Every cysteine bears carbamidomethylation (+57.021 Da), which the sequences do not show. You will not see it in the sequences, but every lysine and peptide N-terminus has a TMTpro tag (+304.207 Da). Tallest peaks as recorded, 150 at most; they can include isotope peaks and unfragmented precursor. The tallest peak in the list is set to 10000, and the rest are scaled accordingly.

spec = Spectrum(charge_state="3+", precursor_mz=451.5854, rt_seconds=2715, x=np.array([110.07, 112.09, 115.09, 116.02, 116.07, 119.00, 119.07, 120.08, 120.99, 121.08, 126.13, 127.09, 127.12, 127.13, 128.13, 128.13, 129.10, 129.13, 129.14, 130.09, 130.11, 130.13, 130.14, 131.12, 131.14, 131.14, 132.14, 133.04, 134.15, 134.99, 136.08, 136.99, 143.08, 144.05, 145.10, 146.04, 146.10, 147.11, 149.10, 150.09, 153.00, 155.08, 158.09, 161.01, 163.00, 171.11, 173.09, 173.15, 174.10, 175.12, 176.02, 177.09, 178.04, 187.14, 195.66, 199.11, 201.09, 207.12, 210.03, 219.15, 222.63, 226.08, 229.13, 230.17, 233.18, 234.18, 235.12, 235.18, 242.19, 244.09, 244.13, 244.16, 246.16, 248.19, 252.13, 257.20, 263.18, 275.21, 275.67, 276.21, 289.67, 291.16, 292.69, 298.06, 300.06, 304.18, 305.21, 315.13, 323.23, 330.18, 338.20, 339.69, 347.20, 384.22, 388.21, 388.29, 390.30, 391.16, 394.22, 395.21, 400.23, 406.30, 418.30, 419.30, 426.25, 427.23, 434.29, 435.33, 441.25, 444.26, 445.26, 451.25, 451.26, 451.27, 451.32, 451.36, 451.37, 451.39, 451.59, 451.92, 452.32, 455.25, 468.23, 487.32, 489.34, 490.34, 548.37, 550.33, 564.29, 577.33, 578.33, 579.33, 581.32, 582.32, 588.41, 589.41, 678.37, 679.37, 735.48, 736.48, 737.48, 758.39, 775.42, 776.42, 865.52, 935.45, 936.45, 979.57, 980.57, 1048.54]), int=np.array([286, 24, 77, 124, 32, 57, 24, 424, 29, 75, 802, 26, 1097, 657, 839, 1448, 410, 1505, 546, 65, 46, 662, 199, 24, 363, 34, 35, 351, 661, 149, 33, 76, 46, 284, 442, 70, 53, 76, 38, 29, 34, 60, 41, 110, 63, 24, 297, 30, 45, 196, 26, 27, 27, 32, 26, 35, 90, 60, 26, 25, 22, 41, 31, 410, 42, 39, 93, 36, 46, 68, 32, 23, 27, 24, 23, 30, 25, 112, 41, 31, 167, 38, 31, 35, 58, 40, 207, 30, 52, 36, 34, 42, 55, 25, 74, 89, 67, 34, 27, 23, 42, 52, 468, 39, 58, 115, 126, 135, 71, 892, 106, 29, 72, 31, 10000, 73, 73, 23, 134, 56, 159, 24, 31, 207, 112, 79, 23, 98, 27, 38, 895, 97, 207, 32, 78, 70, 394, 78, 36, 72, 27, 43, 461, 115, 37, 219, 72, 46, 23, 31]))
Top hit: LCPPHPTAR
Confidence: 0.99
PTMs: only the fixed ones
Monoisotopic mass: 1351.7355 Da
Share of listed intensity explained: 50%
Bonds covered: 8 of 8
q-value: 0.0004
Source protein: Alpha-tubulin N-acetyltransferase 1 (Atat1, Q8K341)
Neutral mass: 1351.734 Da
Residues the ladder does not order: none
Peak labels: 110.07: imm. H, 112.09: imm. R-NH3, 126.13: tag reporter, 127.12: tag reporter, 127.13: tag reporter, 128.13: tag reporter, 128.13: tag reporter, 129.13: tag reporter, 129.14: tag reporter, 130.13: tag reporter, 130.14: tag reporter, 131.14: tag reporter, 131.14: tag reporter, 132.14: tag reporter, 133.04: imm. C(cam), 134.15: tag reporter, 145.10: TA-CO internal, 146.10: TA-CO internal iso1, 155.08: TA-H2O internal, 158.09: y1-NH3, 171.11: PT-CO internal, 173.09: TA internal, 174.10: TA internal iso1, 175.12: y1, 199.11: PT internal, 207.12: PH-CO internal, 222.63: y4^2+, 229.13: y2-NH3, 235.12: PH internal, 246.16: y2, 291.16: y5^2+, 305.21: tag ion, 330.18: y3-NH3, 339.69: y6^2+, 347.20: y3, 388.21: y7^2+, 390.30: a1, 418.30: b1, 419.30: b1 iso1, 426.25: y4-H2O, 427.23: y4-NH3, 444.26: y4, 445.26: y4 iso1, 451.59: p^3+, 451.92: p^3+ iso1, 455.25: b5^2+, 468.23: y8^2+, 550.33: a2, 564.29: y5-NH3, 578.33: b2, 579.33: b2 iso1, 581.32: y5, 582.32: y5 iso1, 678.37: y6, 679.37: y6 iso1, 758.39: y7-NH3, 775.42: y7, 776.42: y7 iso1, 935.45: y8, 936.45: y8 iso1

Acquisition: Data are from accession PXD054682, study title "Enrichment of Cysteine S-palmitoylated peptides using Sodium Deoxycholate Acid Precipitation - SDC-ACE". Species listed for the study: Acyrthosiphon pisum and Mus musculus. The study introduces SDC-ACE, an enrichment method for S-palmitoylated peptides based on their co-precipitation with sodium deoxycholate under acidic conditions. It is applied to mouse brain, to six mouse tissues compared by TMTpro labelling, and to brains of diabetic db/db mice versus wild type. Experimental condition: material: tissue membrane protein fraction (pooled TMT mix of six tissues); tmt channels: kidney, heart, brain, liver, brown adipose tissue, white adipose tissue (2 replicates each), tissue mixture; extract: SDC-ACE enriched de-palmitoylated peptides; method: TMTpro labelling, high pH RP fractionation, Orbitrap Exploris 480, HCD; fraction: high pH fraction 04. Proteins were proteolysed with trypsin. Fragmentation was carried out by HCD.